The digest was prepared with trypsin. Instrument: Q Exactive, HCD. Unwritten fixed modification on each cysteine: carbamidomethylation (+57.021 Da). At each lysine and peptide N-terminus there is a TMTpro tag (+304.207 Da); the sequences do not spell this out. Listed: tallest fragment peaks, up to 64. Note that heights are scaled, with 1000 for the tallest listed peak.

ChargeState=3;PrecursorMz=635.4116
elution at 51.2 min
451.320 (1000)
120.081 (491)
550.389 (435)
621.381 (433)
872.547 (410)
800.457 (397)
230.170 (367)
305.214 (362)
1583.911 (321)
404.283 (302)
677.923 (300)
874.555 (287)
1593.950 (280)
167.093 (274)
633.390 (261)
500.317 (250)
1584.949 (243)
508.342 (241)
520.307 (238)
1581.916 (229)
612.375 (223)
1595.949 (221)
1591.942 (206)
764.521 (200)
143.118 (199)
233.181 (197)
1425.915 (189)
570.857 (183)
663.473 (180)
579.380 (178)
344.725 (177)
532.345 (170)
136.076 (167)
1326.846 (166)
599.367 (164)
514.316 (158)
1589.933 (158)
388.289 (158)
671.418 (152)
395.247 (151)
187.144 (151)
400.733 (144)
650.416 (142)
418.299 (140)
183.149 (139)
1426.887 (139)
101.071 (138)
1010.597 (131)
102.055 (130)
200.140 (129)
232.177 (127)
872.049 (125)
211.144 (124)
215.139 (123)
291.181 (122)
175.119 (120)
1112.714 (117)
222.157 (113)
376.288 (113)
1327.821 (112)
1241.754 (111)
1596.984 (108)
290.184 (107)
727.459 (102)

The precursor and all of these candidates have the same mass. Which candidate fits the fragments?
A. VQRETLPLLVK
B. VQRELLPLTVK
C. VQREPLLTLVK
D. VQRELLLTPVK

VQREPLLTLVK (C).

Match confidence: 99%
Peak annotations: 451.320 (y_1), 550.389 (y_2), 621.381 (b_8(2+)), 800.457 (b_4-NH3), 305.214 (intact tag), 404.283 (b_1), 677.923 (b_9(2+)), 612.375 (b_8-H2O(2+)), 764.521 (y_4), 570.857 (b_7(2+)), 663.473 (y_3), 344.725 (b_3(2+)), 532.345 (b_2), 514.316 (b_6(2+)), 671.418 (b_3-NH3), 400.733 (b_4-NH3(2+)), 101.071 (imm Q), 1010.597 (b_6-NH3), 102.055 (imm E), 376.288 (a_1), 1241.754 (b_8), 727.459 (b_10(2+))